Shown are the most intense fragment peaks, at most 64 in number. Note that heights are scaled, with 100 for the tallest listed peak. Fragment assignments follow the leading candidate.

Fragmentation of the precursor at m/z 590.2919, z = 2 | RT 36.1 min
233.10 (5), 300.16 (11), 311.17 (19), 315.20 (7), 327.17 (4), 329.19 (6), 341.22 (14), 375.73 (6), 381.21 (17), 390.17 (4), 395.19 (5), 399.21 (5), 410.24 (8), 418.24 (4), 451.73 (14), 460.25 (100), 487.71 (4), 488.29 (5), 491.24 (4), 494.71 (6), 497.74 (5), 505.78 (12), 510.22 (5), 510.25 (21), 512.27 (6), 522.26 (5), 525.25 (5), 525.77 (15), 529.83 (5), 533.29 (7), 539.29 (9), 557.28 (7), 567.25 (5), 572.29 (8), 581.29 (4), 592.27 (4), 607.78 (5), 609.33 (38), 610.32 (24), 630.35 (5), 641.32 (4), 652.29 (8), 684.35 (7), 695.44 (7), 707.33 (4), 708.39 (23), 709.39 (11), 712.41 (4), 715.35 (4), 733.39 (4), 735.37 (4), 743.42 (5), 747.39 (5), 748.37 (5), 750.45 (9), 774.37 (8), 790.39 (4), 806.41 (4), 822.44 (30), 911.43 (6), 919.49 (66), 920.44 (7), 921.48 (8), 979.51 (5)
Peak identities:
| m/z | ion |
|---|---|
| 381.21 | y3 |
| 510.25 | y4 |
| 609.33 | y5 |
| 708.39 | y6 |
| 822.44 | y7 |
| 919.49 | y8 |
| 460.25 | y8++ |
| 525.77 | y9++ |
| 451.73 | y8-NH3++ |
| 233.10 | a2 |
| 300.16 | internal-VEA |
| 311.17 | internal-PNV |
| 410.24 | internal-PNVV |
| 539.29 | internal-PNVVE |
| 610.32 | internal-PNVVEA |
Sequence: EMPNVVEAYK
Confidence: secure, 99%
Elemental formula: C52H82N12O17S; Monoisotopic mass: 1178.5642 Da; Precursor mass error: +4.3 ppm; Bonds covered: 7 of 9

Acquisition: The analysed material came from Phocaeicola dorei CL02T00C15. Biofilms in SAB+ medium under anaerobic conditions; tryptic digestion; label-free nanoLC (C18 PepSep) coupled to timsTOF Pro in DDA-PASEF mode. Sample conditions: strain: CL02T00C15; medium: SAB+ broth. Peptides were produced with trypsin as the protease. What were the spectra measured on? timsTOF Pro.